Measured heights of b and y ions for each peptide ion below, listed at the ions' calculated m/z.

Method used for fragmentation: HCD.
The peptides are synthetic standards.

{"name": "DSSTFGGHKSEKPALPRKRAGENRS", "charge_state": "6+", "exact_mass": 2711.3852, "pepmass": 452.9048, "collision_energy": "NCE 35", "data": {"106.050": [5, "y1"], "203.066": [20, "b2"], "262.151": [1, "y2"], "376.194": [5, "y3"], "390.887": [3, "y10^3"], "428.581": [2, "y11^3"], "452.260": [13, "y12^3"], "459.249": [3, "y8^2"], "484.611": [100, "y13^3"], "527.310": [26, "y14^3"], "570.324": [17, "y15^3"], "585.826": [4, "y10^2"], "599.334": [80, "y16^3"], "633.295": [3, "y6"], "642.033": [39, "y17^3"], "642.368": [46, "y11^2"], "677.887": [2, "y12^2"], "687.719": [2, "y18^3"], "725.733": [4, "y20^3"], "726.413": [16, "y13^2"], "898.498": [1, "y16^2"]}}

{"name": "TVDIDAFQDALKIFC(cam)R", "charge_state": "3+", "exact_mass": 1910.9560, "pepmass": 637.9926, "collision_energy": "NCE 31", "data": {"175.119": [4, "y1"], "201.123": [46, "b2"], "316.150": [25, "b3"], "335.150": [3, "y2"], "482.218": [18, "y3"], "575.805": [8, "y9^2"], "595.302": [15, "y4"], "649.340": [22, "y10^2"], "684.858": [28, "y11^2"], "723.397": [16, "y5"], "742.372": [52, "y12^2"], "798.914": [24, "y13^2"], "836.481": [10, "y6"], "856.427": [100, "y14^2"], "905.961": [3, "y15^2"], "907.518": [15, "y7"], "1022.545": [22, "y8"], "1150.604": [18, "y9"], "1297.672": [8, "y10"], "1368.709": [2, "y11"]}}

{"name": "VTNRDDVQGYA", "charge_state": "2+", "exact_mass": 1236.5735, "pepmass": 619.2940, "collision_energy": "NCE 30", "data": {"201.123": [7, "b2"], "253.118": [30, "y2"], "310.140": [8, "y3"], "351.164": [4, "b6^2"], "400.698": [3, "b7^2"], "438.198": [6, "y4"], "464.728": [10, "b8^2"], "471.267": [2, "b4"], "493.239": [21, "b9^2"], "586.294": [3, "b5"], "701.321": [36, "b6"], "800.390": [38, "b7"], "928.448": [61, "b8"], "985.470": [100, "b9"], "1037.465": [4, "y9"], "1138.512": [3, "y10"], "1148.533": [2, "b10"]}}

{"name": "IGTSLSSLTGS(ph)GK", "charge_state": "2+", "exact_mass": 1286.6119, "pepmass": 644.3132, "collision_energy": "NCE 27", "data": {"147.113": [44, "y1"], "171.113": [22, "b2"], "204.134": [11, "y2"], "272.160": [18, "b3"], "359.193": [17, "b4"], "428.154": [10, "y4"], "472.277": [15, "b5"], "529.202": [18, "y5"], "559.260": [15, "y11^2"], "642.286": [16, "y6"], "729.318": [31, "y7"], "816.350": [100, "y8"], "929.434": [28, "y9"], "1016.466": [29, "y10"], "1117.514": [9, "y11"], "1174.535": [35, "y12"]}}

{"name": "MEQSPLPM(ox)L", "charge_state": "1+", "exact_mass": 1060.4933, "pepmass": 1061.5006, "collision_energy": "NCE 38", "data": {"261.090": [10, "b2"], "279.137": [28, "y2"], "376.190": [100, "y3"], "389.149": [9, "b3"], "476.181": [5, "b4"], "489.274": [3, "y4"], "573.234": [2, "b5"], "586.327": [1, "y5"]}}

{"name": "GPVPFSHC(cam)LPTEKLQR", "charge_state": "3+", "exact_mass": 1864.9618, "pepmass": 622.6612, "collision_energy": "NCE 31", "data": {"155.081": [48, "b2"], "175.119": [6, "y1"], "254.150": [9, "b3"], "416.262": [4, "y3"], "436.253": [7, "y7^2"], "544.357": [4, "y4"], "641.340": [9, "y10^2"], "684.856": [15, "y11^2"], "758.390": [11, "y12^2"], "774.447": [5, "y6"], "806.917": [100, "y13^2"], "856.451": [12, "y14^2"], "871.500": [22, "y7"], "984.584": [6, "y8"], "1144.614": [7, "y9"]}}